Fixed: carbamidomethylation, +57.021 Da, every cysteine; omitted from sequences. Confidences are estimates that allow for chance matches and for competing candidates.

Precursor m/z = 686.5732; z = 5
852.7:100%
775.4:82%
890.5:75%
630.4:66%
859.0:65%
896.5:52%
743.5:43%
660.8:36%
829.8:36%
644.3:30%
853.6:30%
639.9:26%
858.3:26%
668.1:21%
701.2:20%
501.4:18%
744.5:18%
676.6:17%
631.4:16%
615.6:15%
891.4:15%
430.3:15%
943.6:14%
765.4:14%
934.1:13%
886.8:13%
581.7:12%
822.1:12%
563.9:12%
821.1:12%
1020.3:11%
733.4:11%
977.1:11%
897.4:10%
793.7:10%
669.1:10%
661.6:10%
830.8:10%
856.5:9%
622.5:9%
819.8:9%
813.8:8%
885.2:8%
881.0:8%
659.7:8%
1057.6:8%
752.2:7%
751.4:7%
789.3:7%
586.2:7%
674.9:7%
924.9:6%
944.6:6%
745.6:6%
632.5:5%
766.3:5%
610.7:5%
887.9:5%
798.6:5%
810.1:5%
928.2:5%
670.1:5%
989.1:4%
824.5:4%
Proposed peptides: {"MKDVLQITPHEIKDTLIEM[+15.9949]AYSLIEAGLIK": "low", "M[+15.9949]KDVLQITPHEIKDTLIEMAYSLIEAGLIK": "low"}
Positional isomers that this scan does not fully resolve.
Measured neutral mass: 3427.830 Da
Labelled peaks (first sequence):
- b_20+++, 775.4
- y_6+, 630.4
- b_23+++, 896.5
- y_7+, 743.5
- b_21+++, 829.8
- y_5+, 501.4
- y_7+ M+1, 744.5
- y_6+ M+1, 631.4
- y_4+, 430.3
- y_9+, 943.6
- y_8+, 856.5
- y_9+ M+1, 944.6

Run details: The origin of the sample is Magallana gigas. Sample details: material: gill mitochondria; extract: phosphoprotein-enriched mitochondrial proteins. Protease for the digest: trypsin. Fragments were measured at unit resolution, so match them within 0.5 m/z.